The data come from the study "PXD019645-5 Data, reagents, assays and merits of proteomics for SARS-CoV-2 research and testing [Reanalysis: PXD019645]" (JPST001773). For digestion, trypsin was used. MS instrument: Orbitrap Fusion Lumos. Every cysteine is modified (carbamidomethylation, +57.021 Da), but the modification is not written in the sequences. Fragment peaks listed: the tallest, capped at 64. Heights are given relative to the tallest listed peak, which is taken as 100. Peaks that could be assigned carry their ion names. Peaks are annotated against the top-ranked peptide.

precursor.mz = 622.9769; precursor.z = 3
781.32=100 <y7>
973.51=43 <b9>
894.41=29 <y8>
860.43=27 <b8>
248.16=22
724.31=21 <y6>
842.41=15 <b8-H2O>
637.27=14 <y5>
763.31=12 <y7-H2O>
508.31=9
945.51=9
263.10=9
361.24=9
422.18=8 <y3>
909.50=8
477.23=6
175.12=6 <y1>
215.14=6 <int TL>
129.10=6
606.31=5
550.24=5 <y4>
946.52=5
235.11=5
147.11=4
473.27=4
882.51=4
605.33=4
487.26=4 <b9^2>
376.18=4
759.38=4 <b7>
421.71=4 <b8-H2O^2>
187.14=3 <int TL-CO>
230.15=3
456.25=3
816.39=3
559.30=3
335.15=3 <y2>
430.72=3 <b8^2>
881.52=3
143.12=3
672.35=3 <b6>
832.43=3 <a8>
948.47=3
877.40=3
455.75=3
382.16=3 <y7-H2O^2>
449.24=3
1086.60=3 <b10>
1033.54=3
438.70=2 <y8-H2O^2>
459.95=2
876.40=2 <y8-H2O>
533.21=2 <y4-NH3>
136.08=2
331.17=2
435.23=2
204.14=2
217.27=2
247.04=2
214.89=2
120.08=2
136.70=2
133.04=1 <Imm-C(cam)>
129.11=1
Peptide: GM[+15.9949]TRPLSTLIGSSQSCR
How sure: 99%
Mods: oxidation on M2; Chemical formula: C74H131N25O27S2; Bonds covered: 11 of 16; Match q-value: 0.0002; Observed mass: 1865.909 Da; Order not shown by the fragments: G1-L6